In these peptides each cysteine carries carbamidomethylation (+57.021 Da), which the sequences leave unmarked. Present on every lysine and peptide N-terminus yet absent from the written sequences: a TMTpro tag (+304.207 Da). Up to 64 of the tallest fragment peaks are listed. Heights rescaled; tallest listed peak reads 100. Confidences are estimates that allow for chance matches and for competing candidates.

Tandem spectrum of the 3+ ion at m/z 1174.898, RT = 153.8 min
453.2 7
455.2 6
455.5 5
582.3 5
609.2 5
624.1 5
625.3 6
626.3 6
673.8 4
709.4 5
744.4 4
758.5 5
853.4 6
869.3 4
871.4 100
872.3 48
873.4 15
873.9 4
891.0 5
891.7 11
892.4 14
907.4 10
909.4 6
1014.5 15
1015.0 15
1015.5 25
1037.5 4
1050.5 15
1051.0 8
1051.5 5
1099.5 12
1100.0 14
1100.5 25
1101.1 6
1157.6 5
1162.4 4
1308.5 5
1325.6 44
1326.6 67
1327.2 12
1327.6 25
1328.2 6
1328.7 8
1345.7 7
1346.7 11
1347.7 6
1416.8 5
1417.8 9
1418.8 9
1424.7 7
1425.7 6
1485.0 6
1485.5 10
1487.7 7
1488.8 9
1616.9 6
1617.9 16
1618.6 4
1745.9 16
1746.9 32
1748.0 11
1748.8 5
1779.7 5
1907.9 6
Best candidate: LGLGIDEDEVAAEEPNAAVPDEIPPLEGDED, 0.90
Modifications: only the fixed ones; Formula: C145[13C]7H237N33[15N]2O60; Bond coverage: 10 of 30; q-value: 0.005; Neutral mass: 3521.672 Da; Order not shown by the fragments: L1-I5, D6-V10, P15-A17, P20-I23, P24-D31
Assigned peaks: 871.4: y8; 1325.6: y12; 1424.7: y13; 758.5: b5; 1345.7: b10; 1416.8: b11; 1487.7: b12; 1616.9: b13; 1745.9: b14; 1014.5: b17^2; 1050.5: b18^2; 1100.0: b19^2; 1326.6: b23^2; 853.4: y8-H2O; 872.3: y8 13C; 1425.7: y13 13C

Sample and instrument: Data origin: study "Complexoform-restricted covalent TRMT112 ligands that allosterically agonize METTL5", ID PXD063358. The material is from Homo sapiens. Conditions of this sample: strain: Ramos; material: cells; extract: streptavidin enrichment of probe-labelled proteins (protein-directed ABPP); method: TMT multiplex, MS3, Orbitrap; multiplexed conditions: DMSO or competitors FWG-1A, FWG-1B, FWG-2A, FWG-2B (50 µM, 3 h) followed by alkyne probes FWG-3A, FWG-3B, FWG-4A, FWG-4B (10 µM, 1 h); fraction: 03. enzyme=trypsin. Fragmented using CID. Fragment tolerance: 0.5 m/z.